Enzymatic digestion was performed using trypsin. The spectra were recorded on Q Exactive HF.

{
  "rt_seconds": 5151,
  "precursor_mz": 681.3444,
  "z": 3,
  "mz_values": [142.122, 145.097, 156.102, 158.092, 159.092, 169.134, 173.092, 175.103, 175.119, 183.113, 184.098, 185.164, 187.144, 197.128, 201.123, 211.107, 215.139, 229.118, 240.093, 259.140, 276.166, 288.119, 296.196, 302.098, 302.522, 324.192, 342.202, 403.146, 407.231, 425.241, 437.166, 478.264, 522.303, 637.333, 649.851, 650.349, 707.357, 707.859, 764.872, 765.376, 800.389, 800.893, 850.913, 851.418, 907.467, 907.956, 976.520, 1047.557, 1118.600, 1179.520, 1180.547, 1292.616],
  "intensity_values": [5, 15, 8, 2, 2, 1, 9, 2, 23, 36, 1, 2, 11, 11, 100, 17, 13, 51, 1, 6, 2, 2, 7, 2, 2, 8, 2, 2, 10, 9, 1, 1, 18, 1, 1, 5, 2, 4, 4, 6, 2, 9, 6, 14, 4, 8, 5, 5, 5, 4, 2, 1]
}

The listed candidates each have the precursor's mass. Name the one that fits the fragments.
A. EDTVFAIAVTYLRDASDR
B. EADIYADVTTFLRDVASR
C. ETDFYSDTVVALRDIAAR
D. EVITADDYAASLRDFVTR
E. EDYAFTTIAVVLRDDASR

It's D: EVITADDYAASLRDFVTR.

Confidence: 0.99
Fragment assignments: 145.097: int TA-CO; 158.092: y1-NH3; 173.092: int TA; 175.119: y1; 187.144: int IT-CO; 197.128: int IT-H2O; 201.123: a2; 211.107: b2-H2O; 215.139: int IT; 229.118: b2; 259.140: y2-NH3; 276.166: y2; 288.119: int TAD; 302.098: int ADD; 324.192: b3-H2O; 342.202: b3; 403.146: int TADD; 425.241: b4-H2O; 522.303: y4; 637.333: y5; 649.851: y11^2; 707.357: y12^2; 764.872: y13^2; 765.376: y13^2 isotope; 800.389: y14^2; 850.913: y15^2; 976.520: y8-NH3; 1047.557: y9-NH3; 1118.600: y10-NH3